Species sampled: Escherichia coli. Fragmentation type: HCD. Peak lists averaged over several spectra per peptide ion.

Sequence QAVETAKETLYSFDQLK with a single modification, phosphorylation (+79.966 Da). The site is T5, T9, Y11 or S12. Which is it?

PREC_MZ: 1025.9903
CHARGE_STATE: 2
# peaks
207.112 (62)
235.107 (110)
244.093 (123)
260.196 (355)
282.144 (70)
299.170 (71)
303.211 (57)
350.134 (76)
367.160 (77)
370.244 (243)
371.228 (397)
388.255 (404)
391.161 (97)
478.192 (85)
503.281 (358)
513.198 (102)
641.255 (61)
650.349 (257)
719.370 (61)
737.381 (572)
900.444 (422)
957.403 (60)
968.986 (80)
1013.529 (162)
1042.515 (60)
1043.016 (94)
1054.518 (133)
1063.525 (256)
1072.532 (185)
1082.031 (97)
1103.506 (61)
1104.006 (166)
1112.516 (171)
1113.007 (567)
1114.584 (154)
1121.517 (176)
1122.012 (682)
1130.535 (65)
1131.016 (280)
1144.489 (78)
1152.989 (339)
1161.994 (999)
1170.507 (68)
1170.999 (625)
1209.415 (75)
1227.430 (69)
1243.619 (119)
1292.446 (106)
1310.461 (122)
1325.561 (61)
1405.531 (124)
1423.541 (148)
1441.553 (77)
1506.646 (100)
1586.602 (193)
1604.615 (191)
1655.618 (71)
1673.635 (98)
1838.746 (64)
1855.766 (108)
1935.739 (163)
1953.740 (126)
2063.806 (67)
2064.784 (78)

Placement on T5 fits y9 at 1114.584 and y10 at 1243.619; placement on T9 does not. Putting the modification on T5 matches y7 at 900.444, y8 at 1013.529 and y9 at 1114.584; putting it on Y11 does not. y6 at 737.381, y7 at 900.444 and y8 at 1013.529 can be matched with the modification on T5, but not with it on S12. The answer is T5, corresponding to QAVET[Phospho]AKETLYSFDQLK.

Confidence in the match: 99%
Ions assigned: y6 (737.381) | y7 (900.444) | y3 (388.255) | y3-NH3 (371.228) | y4 (503.281) | y2 (260.196) | y5 (650.349) | y3-H2O (370.244) | y8 (1013.529) | y9 (1114.584) | y10 (1243.619) | int YSFD (513.198) | int FDQ (391.161) | int SFDQ (478.192) | int SFD (350.134) | b3 (299.170) | b3-NH3 (282.144) | y6-H2O (719.370)